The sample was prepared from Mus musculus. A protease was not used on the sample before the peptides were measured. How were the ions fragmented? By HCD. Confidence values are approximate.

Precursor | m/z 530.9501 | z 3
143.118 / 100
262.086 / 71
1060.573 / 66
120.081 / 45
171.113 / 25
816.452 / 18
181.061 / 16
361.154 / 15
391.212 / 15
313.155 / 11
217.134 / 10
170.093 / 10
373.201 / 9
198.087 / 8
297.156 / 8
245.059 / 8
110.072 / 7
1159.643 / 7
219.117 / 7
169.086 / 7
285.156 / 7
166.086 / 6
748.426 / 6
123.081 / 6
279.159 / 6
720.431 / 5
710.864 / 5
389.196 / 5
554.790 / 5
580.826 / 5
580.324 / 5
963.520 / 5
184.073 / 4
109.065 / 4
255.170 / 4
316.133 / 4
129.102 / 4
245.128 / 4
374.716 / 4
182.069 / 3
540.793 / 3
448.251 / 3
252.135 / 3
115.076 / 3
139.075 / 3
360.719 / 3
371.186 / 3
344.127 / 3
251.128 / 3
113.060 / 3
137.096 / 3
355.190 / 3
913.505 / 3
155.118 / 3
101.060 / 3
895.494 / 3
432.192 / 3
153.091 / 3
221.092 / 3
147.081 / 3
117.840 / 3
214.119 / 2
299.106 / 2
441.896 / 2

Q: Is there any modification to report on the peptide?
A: Yes. Mods: oxidation on M4.

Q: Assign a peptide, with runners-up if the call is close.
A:
- AVNM[Oxidation]VPFPRLHFF (confidence 99%)

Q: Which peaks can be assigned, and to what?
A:
ion	m/z
y1	166.086
y2	313.155
y6	816.452
y7	963.520
y8	1060.573
y9	1159.643
y9^2+	580.324
y11^2+	710.864
b2	171.113
b3	285.156
b4	432.192
a2	143.118
VN internal	214.119
PF-28 internal	217.134
PF internal	245.128
NM[Oxidation] internal	262.086
VNM[Oxidation] internal	361.154
PFPRLH internal	748.426
Imm-H	110.072
Imm-F	120.081
y9^2+ iso1	580.826

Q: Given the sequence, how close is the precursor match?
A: Error in ppm: +6.8 (calculated m/z 530.9465).